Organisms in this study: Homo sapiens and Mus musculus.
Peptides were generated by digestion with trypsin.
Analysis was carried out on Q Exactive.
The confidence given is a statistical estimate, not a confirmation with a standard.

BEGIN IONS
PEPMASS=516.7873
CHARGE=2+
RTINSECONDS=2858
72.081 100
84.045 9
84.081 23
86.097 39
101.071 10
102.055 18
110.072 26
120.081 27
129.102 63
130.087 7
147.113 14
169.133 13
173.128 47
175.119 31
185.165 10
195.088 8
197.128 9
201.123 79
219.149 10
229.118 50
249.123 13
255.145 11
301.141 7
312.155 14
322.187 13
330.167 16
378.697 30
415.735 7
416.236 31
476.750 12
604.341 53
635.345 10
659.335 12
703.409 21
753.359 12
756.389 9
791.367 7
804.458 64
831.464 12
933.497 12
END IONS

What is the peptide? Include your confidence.
VETVSQTLR (prob. 0.99)

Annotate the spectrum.
y1 = 175.12, y5 = 604.34, y6 = 703.41, y7 = 804.46, y8 = 933.50, b2 = 229.12, b3 = 330.17, b3-18 = 312.16, a2 = 201.12, imm V = 72.08, imm E-18 = 84.05, imm L/I = 86.10, imm Q = 101.07, imm E = 102.06

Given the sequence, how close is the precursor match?
The calculated m/z equals 516.7878; accordingly, the error equals -1.0 ppm.